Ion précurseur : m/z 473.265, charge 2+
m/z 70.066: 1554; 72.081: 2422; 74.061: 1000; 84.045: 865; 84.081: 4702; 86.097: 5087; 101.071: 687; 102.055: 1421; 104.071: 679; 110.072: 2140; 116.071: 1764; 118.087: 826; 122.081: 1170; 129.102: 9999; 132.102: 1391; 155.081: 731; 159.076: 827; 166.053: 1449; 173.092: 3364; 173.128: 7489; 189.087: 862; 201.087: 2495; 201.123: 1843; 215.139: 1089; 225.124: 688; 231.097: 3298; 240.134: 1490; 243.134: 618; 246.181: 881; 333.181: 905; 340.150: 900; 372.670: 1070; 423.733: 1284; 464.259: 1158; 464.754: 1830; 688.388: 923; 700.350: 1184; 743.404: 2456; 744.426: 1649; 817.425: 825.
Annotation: {"Imm-V": 72.081, "Imm-E-H2O": 84.045, "Imm-K-NH3": 84.081, "Imm-L/I": 86.097, "Imm-E": 102.055, "y1": 118.087, "b2-H2O": 240.134, "y2": 246.181, "p-H2O^2": 464.259, "p-NH3^2": 464.754, "y6": 688.388, "b6": 700.350, "y7": 817.425}
Sequences that fit:
#1 KEIEAEKV | 90%
#2 KEEVDVKV | 5%
More than one sequence is compatible with the scan.
Mods: none
Molecular formula: C41H72N10O15
Calculated monoisotopic mass: 944.5179 Da
Intensity explained: 31%
Bonds covered: 4 of 7
From protein: Golgin subfamily B member 1 (GOLGB1, Q14789)
Residues: 1312-1319
Protein's organism: Homo sapiens
Measured neutral mass: 944.515 Da

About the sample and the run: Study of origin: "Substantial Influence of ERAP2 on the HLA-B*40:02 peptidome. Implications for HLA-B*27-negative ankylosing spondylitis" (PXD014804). The origin of the sample is Homo sapiens. Experimental condition: strain: HMy2.C1R transfected with HLA-B*40:02; material: B lymphoblastoid cells; extract: HLA class I-bound peptides (W6/32 immunoaffinity, acid elution). The analysis was done without digesting the sample with a protease. Data were collected with HCD fragmentation on Q Exactive.